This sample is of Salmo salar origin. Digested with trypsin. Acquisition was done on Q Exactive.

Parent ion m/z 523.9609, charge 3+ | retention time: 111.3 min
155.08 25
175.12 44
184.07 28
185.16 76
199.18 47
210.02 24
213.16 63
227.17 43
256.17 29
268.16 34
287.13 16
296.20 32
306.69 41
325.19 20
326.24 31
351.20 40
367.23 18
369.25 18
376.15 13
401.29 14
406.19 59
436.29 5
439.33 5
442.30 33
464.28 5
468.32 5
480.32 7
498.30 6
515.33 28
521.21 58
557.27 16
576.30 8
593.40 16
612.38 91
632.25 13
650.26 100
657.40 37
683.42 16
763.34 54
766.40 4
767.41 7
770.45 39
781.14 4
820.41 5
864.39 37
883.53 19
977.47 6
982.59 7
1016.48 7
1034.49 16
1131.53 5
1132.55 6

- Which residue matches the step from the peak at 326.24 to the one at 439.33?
  It works out to 113.09, which fits leucine or isoleucine (L/I) (residue mass 113.08).

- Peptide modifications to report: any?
  Yes. Modification(s): carbamidomethylation on C12.

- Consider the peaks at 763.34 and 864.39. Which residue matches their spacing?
  For a gap of 101.05, the match is threonine (T), with residue mass 101.05.

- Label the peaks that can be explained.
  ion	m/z
y1 +R	175.12
y3 +C(cam)A	406.19
y4 +D	521.21
y5 +E	650.26
y6 +L	763.34
y7 +T	864.39
y8 +L	977.47
y9 +G	1034.49
b2 +VL	213.16
b3 +I	326.24
b4 +L	439.33
b6 +PG	593.40
y5-H2O	632.25
y9-H2O	1016.48
y10-H2O(2+)	557.27
a2	185.16
int(PG)	155.08
int(LI-CO)	199.18
int(LI)	227.17
int(LPG)	268.16

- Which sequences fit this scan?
  VLILPGLTLEDC(cam)AR
ID confidence: high, 99%

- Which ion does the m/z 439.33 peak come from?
  Ion b4 is the peak at m/z 439.33: the first 4 residues (VLIL), charge 1+.

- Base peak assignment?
  The peak at m/z 650.26 is y5: the last 5 residues (EDCAR), charge 1+.

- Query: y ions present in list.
  y1, y3, y4, y5, y6, y7, y8 and y9.